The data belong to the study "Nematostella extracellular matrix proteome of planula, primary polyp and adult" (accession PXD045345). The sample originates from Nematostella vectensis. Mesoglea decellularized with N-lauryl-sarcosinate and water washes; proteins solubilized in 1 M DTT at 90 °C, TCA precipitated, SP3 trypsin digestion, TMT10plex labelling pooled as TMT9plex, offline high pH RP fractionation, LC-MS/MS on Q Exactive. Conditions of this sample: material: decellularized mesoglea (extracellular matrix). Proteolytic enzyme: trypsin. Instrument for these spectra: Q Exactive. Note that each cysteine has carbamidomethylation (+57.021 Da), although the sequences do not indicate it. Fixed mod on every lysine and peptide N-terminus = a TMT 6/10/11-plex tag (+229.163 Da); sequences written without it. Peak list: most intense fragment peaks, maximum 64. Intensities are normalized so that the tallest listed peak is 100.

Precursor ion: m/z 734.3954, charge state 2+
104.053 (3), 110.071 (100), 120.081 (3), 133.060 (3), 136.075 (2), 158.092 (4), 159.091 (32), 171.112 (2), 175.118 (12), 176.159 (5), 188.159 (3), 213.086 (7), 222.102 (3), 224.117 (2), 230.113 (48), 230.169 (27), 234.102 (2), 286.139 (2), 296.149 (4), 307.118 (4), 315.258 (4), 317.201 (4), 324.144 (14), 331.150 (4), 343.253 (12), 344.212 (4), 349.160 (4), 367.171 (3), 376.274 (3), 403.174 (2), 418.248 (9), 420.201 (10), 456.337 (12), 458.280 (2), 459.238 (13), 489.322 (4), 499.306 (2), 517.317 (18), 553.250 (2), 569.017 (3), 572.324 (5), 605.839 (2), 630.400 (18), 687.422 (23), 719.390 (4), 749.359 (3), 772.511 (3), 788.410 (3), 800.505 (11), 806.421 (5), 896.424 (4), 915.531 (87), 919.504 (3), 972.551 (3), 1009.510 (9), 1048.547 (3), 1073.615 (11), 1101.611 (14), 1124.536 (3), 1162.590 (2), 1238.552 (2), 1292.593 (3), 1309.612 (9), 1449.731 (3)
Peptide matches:
#1 STVLGIDWHPN (prob. 0.99)
Calculated monoisotopic mass: 1466.7721 Da
Error: +2.8 ppm
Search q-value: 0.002
Source protein: Actin-related protein 2/3 complex subunit (NEMVEDRAFT_v1g236117, A7SZA7)
Taxon: Nematostella vectensis
Termini: one end was not made by the enzyme
Stretches of unproven order: none
Ion assignments: immonium H at 110.071, b7 at 915.531, y2 at 230.113, immonium W at 159.091, whole tag at 230.169, b5 at 687.422, b3 at 517.317, b4 at 630.400, b8 at 1101.611, int. WH at 324.144, b6 at 800.505, a8 at 1073.615, b2 at 418.248, y2-NH3 at 213.086, a3 at 489.322, y3-H2O at 349.160, b1 at 317.201, int. WH-CO at 296.149, y1 at 133.060, y3 at 367.171, a6 at 772.511, y4 at 553.250, int. GID at 286.139, b3-H2O at 499.306, int. LG at 171.112